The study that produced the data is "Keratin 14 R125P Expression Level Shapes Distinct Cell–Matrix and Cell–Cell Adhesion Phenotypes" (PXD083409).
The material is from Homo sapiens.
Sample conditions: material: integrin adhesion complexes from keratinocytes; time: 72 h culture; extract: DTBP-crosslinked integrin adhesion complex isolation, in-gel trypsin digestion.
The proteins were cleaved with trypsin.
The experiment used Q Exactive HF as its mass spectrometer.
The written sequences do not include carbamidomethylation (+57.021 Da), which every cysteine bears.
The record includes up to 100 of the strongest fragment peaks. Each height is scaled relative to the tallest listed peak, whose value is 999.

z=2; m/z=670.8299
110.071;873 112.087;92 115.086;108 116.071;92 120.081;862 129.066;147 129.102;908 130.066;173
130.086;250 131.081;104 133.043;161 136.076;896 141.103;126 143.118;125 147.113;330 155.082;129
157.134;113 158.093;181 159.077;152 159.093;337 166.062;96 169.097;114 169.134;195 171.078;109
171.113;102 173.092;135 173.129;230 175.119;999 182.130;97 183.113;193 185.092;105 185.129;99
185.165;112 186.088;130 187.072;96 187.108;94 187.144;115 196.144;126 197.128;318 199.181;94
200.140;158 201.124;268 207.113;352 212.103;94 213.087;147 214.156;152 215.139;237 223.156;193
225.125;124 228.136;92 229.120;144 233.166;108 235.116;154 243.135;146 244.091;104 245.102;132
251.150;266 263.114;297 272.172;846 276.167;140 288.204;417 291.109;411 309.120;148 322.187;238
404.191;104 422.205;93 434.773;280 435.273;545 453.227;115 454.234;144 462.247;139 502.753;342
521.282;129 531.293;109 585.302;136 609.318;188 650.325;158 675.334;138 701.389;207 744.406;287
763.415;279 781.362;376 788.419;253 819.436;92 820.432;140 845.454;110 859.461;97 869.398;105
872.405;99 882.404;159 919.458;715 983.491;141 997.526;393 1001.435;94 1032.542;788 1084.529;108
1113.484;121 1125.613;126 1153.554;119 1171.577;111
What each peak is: y(1) (175.119), y(2) (288.204), y(5) (675.334), y(6) (788.419), y(7) (919.458), y(8) (1032.542), y(9)^2 (585.302), b(2) (309.120), b(3) (422.205), y(1)-NH3 (158.093), b(2)-H2O (291.109), b(3)-H2O (404.191), H immonium (110.071), R-NH3 immonium (112.087)
Possible peptides:
1. (+42.01)-EHLMLEEELR (75%)
Precursor neutral mass: 1339.645 Da